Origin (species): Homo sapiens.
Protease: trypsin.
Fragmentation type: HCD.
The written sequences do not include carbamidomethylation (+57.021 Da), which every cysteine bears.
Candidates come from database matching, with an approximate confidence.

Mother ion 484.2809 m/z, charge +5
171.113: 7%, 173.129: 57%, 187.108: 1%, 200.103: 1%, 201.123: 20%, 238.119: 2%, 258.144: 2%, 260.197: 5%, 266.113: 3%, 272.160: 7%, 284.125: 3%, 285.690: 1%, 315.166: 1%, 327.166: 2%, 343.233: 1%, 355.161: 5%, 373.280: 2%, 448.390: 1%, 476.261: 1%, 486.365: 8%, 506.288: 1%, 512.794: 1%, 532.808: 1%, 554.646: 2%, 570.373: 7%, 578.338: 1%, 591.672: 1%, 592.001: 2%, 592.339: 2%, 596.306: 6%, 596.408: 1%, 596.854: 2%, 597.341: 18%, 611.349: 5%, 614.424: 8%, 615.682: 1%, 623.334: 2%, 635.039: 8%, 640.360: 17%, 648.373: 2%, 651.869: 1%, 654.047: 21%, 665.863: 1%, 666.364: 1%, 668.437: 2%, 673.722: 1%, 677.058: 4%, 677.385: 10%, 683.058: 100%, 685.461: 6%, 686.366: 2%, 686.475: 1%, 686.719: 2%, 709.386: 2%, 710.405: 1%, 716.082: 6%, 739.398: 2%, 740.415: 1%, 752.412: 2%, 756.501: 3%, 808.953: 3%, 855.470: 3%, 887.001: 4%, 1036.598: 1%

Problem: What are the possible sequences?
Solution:
* SLAVSGLGVIGRDRYGVFPLRGK (0.99)

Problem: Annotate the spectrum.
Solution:
y5 570.373
y5 2+ 285.690
y9 1036.598
y10 2+ 596.854
y15 3+ 578.338
y16 3+ 597.341
y17 3+ 635.039
y18 3+ 654.047
y19 3+ 683.058
y20 3+ 716.082
b2 201.123
b3 272.160
b20 3+ 686.719
y2-NH3 187.108
y13-NH3 2+ 752.412
y14-NH3 2+ 808.953
y16-NH3 2+ 887.001
a2 173.129
internal AV 171.113
internal AVS 258.144
internal AVSG 315.166
internal RYGV 476.261

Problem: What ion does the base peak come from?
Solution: The peak at m/z 683.058 is assigned to y19 3+, which represents the last 19 residues (SGLGVIGRDRYGVFPLRGK), charge 3+.

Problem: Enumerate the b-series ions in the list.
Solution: b2, b3 and b20.